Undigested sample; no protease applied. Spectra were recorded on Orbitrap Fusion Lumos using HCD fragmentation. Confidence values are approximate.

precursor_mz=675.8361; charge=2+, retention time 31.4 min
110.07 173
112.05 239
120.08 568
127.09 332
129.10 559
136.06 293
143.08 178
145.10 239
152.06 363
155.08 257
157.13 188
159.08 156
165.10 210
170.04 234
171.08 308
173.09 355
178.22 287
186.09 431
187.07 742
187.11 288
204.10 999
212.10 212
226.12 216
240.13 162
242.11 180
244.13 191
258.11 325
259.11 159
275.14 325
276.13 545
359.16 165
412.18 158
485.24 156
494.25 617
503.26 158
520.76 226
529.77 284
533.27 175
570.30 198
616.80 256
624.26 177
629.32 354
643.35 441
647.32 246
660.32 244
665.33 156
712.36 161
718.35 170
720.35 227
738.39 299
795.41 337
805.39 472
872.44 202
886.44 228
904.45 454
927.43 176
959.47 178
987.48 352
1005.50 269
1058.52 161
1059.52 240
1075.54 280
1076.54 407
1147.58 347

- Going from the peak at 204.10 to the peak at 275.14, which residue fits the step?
  A residue mass of 71.04, that of alanine (A), matches the observed gap of 71.04.

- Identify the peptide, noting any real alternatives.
  FQKENGTVTAANA
Conf.: almost certain, 99%

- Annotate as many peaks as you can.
  y2 204.10
y3 275.14
y11 1075.54
b2 276.13
b4 533.27
b5 647.32
b7 805.39
b8 904.45
b9 1005.50
b9^2 503.26
b10 1076.54
b11 1147.58
y2-H2O 186.09
y2-NH3 187.07
y3-NH3 258.11
y7-H2O 629.32
b2-NH3 259.11
b8-H2O 886.44
b9-H2O 987.48
b9-H2O^2 494.25
b10-H2O 1058.52
b10-H2O^2 529.77
internal AA 143.08
internal TA-CO 145.10
internal TA-H2O 155.08
internal GT 159.08
internal TA 173.09
internal TAA-H2O 226.12
internal TAA 244.13
Imm-F 120.08

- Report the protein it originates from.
  Acetyl-CoA acetyltransferase, mitochondrial (ACAT1, P24752), residues 271 to 283.

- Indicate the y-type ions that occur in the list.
  y2, y3 and y11.

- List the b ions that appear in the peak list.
  b2, b4, b5, b7, b8, b9, b10 and b11.